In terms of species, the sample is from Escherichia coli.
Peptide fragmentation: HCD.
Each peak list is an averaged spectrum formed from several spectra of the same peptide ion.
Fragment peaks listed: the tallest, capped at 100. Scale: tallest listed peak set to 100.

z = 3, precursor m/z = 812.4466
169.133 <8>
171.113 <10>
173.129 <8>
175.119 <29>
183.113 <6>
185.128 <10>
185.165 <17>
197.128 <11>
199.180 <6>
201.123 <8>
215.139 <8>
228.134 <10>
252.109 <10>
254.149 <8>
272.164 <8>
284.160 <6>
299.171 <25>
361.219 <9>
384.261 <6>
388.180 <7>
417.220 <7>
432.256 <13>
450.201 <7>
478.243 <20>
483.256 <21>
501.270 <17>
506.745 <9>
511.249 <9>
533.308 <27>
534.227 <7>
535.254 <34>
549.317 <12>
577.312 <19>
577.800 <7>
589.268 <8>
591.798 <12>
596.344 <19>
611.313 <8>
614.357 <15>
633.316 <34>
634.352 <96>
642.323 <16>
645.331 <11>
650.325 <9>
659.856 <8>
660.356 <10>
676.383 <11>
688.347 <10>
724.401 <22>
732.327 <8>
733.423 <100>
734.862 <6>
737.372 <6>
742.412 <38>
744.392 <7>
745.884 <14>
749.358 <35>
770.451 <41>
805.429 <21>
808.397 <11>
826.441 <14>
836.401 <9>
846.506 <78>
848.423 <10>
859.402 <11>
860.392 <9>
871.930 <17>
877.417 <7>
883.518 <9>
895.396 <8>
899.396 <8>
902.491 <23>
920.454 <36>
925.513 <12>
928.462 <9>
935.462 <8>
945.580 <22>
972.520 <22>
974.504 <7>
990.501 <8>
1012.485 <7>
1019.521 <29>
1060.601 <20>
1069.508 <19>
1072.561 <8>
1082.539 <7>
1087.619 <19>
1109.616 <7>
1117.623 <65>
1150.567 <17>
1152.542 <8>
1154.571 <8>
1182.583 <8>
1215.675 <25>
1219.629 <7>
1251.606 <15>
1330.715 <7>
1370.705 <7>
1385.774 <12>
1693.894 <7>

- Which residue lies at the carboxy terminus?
  Arginine, R.

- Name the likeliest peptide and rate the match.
  IGTTGAIQPHI(ox)NVGDVLVTTASVR (almost certain, 99%)

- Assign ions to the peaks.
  {"171.113": "b2", "173.129": "internal VT-CO", "175.119": "y1", "183.113": "internal VT-H2O", "185.128": "internal AI", "201.123": "internal VT", "254.149": "b3-H2O", "272.164": "b3", "361.219": "y3", "432.256": "y4", "478.243": "internal PHI(ox)N", "483.256": "b6-H2O", "501.270": "b6", "533.308": "y5", "577.312": "internal PHI(ox)NV", "596.344": "b7-H2O", "614.357": "b7", "634.352": "y6", "659.856": "b13(2+)", "660.356": "b13(2+) 13C", "724.401": "b8-H2O", "733.423": "y7", "737.372": "b15-NH3(2+)", "742.412": "b8", "745.884": "b15(2+)", "846.506": "y8", "902.491": "y17-H2O(2+)", "945.580": "y9", "1060.601": "y10", "1072.561": "b22-H2O(2+)", "1117.623": "y11", "1219.629": "b12", "1330.715": "y13", "1693.894": "y16"}

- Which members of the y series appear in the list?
  y1, y3, y4, y5, y6, y7, y8, y9, y10, y11, y13 and y16.

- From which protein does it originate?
  Uridine phosphorylase (udp, P12758), residues 92 to 115.

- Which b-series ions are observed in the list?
  b2, b3, b6, b7, b8, b12, b13 and b15.